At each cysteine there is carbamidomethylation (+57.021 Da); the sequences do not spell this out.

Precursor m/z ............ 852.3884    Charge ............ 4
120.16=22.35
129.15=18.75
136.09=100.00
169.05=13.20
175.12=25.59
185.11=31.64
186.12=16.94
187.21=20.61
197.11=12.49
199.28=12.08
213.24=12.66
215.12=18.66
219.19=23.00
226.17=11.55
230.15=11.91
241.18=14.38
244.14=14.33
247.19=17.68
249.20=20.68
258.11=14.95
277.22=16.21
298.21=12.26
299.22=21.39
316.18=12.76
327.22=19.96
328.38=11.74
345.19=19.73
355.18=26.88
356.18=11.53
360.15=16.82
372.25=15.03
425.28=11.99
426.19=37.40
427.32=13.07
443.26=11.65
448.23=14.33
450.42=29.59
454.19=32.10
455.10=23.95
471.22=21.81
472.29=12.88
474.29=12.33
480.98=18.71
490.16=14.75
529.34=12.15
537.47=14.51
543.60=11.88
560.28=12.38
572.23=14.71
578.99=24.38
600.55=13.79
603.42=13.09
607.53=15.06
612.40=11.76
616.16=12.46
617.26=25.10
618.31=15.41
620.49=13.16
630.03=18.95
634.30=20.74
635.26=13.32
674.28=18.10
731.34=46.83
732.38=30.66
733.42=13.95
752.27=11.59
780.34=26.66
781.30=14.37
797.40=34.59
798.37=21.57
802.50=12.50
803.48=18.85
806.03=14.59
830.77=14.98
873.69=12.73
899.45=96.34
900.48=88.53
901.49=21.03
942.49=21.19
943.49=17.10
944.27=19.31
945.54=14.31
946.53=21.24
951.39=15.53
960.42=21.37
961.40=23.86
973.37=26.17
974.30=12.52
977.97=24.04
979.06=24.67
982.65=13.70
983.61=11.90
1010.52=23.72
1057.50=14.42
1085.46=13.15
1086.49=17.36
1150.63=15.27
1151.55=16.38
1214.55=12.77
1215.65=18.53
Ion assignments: {"136.09": "imm Y", "175.12": "y_1", "230.15": "a_2", "258.11": "b_2", "327.22": "y_3-H2O", "345.19": "y_3", "443.26": "a_4", "450.42": "y_9 2+", "454.19": "b_4-NH3", "471.22": "b_4", "474.29": "y_4", "603.42": "y_5", "617.26": "b_5-NH3", "634.30": "b_5", "674.28": "y_6", "731.34": "y_7", "780.34": "b_6-NH3", "781.30": "b_6-NH3 M+1", "797.40": "b_6", "798.37": "b_6 M+1", "802.50": "y_8", "873.69": "b_14 2+", "899.45": "y_9", "960.42": "b_7", "1214.55": "y_12"}
Possible sequences:
1. QENVYYYITTLNENYHM[Oxidation]PAM[Oxidation]PAGAEEGIR	0.99
Modifications: oxidation on M17 and oxidation on M20; Formula: C149H220N38O50S2; Calculated mass: 3405.5282 Da; Share of listed intensity explained: 33%; Bonds covered: 15 of 28; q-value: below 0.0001; Precursor neutral mass: 3405.524 Da

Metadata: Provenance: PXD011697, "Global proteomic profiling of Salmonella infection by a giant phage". Sample details: organism: Salmonella enterica serovar Typhimurium; material: cells; medium: M9CA medium with glucose. Enzyme used for proteolysis: trypsin. Run on Orbitrap Fusion Lumos. The fragment scans are low resolution (about ±0.5 m/z).